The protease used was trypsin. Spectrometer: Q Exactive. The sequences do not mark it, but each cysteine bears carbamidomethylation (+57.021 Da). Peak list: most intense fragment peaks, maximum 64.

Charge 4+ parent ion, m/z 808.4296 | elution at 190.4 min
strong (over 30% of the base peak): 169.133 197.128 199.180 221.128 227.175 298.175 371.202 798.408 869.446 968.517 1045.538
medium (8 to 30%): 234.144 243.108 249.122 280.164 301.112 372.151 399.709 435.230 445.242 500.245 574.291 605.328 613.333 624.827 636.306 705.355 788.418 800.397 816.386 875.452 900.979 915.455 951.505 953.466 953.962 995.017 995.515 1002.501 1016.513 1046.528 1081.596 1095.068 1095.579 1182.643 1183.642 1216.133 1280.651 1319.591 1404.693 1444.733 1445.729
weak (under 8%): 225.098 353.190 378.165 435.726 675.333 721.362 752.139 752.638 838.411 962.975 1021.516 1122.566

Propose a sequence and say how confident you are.
LLPVTFEGGQVTSTDLKDFTLVAGQLEHSK (0.99)

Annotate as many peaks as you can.
234.144 = y2, 371.202 = y3, 500.245 = y4, 613.333 = y5, 798.408 = y7, 399.709 = y7++, 869.446 = y8, 435.230 = y8++, 968.517 = y9, 1081.596 = y10, 1182.643 = y11, 1444.733 = y13, 900.979 = y16++, 995.017 = y18++, 1045.538 = y19++, 1095.068 = y20++, 1216.133 = y23++, 1280.651 = y24++, 1404.693 = y26++, 227.175 = b2, 951.505 = b18++, 353.190 = y3-H2O, 1445.729 = y27-NH3++, 1016.513 = b19-NH3++, 199.180 = a2, 169.133 = internal-PV-CO, 197.128 = internal-PV, 221.128 = internal-TF-CO, 225.098 = internal-HS, 243.108 = internal-GGQ, 249.122 = internal-TF, 280.164 = internal-PVT-H2O, 298.175 = internal-PVT, 372.151 = internal-EGGQ, 378.165 = internal-TFE, 445.242 = internal-PVTF, 995.515 = y18++ M+1, 1095.579 = y20++ M+1, 1183.642 = y11 M+1

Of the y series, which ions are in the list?
y2, y3, y4, y5, y7, y8, y9, y10, y11, y13, y16, y18, y19, y20, y23, y24 and y26.